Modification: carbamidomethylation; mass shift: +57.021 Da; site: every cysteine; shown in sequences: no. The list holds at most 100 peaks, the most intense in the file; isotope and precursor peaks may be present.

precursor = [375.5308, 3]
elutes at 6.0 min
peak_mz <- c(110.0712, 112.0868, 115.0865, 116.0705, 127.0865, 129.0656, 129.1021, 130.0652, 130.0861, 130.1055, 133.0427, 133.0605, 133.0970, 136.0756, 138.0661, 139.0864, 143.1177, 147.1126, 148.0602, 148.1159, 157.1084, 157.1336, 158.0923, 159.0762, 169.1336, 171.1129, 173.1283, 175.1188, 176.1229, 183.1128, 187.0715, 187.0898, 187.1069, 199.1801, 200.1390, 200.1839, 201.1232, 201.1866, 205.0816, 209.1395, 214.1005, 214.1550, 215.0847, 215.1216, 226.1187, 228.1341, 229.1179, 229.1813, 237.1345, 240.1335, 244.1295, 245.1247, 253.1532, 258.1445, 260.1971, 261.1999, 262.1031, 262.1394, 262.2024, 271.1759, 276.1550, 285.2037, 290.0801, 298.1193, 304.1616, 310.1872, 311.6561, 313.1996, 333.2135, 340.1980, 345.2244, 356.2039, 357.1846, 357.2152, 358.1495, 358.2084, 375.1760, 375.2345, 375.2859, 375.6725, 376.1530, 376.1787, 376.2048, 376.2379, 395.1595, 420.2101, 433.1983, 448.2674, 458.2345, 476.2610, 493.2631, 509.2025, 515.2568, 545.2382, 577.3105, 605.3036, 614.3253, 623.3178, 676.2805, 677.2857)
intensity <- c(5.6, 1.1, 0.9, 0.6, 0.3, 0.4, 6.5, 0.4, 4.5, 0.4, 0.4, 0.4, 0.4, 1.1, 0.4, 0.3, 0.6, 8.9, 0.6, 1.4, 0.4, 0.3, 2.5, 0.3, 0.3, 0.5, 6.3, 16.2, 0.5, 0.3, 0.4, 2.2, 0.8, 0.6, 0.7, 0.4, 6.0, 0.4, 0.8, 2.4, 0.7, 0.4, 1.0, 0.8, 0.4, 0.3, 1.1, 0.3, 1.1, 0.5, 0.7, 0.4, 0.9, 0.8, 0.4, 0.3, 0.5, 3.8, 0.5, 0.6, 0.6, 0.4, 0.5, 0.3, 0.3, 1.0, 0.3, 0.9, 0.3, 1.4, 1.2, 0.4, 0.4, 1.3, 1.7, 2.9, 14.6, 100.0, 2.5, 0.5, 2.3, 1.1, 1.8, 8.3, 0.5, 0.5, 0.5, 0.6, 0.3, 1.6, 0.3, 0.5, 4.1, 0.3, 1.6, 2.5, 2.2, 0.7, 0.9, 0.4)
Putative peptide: unknown
Precursor neutral mass: 1123.571 Da

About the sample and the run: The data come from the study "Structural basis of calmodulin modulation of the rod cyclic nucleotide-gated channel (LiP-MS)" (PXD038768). This one is from Bos taurus. Sample conditions: material: rod outer segment membranes. Enzymatic digestion was performed using trypsin. Tandem mass spectra were obtained on Orbitrap Exploris 480 by means of HCD fragmentation.